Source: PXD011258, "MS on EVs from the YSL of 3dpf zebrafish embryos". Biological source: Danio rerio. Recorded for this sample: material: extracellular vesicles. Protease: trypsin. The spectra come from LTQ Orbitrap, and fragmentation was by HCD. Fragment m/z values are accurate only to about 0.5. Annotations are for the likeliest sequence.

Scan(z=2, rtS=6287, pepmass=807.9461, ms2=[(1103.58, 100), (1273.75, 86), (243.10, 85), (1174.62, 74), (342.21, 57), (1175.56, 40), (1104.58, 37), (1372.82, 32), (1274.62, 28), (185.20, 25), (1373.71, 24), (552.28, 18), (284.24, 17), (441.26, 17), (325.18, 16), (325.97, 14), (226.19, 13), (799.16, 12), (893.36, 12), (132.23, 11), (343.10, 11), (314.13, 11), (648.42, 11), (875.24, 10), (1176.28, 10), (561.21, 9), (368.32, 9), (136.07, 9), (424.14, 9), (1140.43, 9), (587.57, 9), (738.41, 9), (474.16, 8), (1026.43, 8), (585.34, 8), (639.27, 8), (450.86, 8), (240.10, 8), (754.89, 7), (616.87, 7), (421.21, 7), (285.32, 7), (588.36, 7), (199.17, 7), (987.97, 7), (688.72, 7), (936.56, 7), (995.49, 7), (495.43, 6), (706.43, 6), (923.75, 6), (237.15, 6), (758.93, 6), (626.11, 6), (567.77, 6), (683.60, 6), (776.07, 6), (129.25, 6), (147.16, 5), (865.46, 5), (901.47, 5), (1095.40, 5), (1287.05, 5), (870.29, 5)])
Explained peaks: 421.21 y(3) | 893.36 y(7) | 1103.58 y(9) | 552.28 y(9)^2 | 1174.62 y(10) | 1273.75 y(11) | 1372.82 y(12) | 243.10 b(2) | 342.21 b(3) | 441.26 b(4) | 226.19 b(2)-17 | 325.18 b(3)-17 | 424.14 b(4)-17 | 314.13 a(3) | 799.16 prec-18^2 | 1104.58 y(9)+i | 1175.56 y(10)+i | 1274.62 y(11)+i | 1373.71 y(12)+i
Match: NQVVAPLTEELVFR
P(correct): 90%
Modified residues: none; Formula: C73H119N19O22; Theoretical neutral mass: 1613.8777 Da; Precursor error: -0.0 ppm; Matched intensity: 65%; Cleavages seen: 6 of 13; Protein: CAAX prenyl protease 2 (rce1a, E7FA75); Protein positions: 162-175; Taxon: Danio rerio; Precursor neutral mass: 1613.878 Da; Order not fixed by the main ion series: N1-Q2, P6-L7, T8-L11, V12-R14